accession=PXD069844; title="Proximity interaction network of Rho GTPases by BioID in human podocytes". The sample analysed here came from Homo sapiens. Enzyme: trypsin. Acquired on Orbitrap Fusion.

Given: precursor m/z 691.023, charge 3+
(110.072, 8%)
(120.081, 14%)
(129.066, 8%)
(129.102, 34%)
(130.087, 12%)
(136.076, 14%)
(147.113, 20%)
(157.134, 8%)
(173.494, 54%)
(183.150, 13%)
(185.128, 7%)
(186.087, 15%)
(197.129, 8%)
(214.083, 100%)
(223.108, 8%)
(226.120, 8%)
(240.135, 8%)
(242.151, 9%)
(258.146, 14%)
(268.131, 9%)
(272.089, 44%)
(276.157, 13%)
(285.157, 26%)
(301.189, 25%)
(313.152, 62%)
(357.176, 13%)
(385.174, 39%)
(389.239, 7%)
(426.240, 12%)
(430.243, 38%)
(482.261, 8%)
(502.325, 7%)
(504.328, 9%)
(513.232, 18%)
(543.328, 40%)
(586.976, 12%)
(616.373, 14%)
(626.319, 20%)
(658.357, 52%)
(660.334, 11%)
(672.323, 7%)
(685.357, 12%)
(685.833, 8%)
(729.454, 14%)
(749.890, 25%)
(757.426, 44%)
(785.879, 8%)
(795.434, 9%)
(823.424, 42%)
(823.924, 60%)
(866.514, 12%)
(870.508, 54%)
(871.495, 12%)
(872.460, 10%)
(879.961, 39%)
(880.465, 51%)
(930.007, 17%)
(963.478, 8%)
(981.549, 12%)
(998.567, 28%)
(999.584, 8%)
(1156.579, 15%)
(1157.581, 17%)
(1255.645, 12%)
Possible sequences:
- [+27.9949]-GQVLFDKVC[+58.0055]EHLNLLEK (0.90)
Monoisotopic mass: 2070.0456 Da
Matched intensity: 49%
Backbone bonds with an ion: 13 of 16
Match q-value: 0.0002
Fragment assignments: immonium H 110.072 | immonium F 120.081 | y1-H2O 129.102 | y1-NH3 130.087 | y1 147.113 | a2 186.087 | b2 214.083 | y2-H2O 258.146 | y2 276.157 | a3 285.157 | b3 313.152 | y3 389.239 | b4 426.240 | y4 502.325 | y14+++ 586.976 | y5 616.373 | p-NH3+++ 685.357 | y6 729.454 | y12++ 749.890 | y13++ 823.424 | y13++ isotope 823.924 | y7 866.514 | y14++ 879.961 | y14++ isotope 880.465 | y9 1156.579 | y9 isotope 1157.581 | y10 1255.645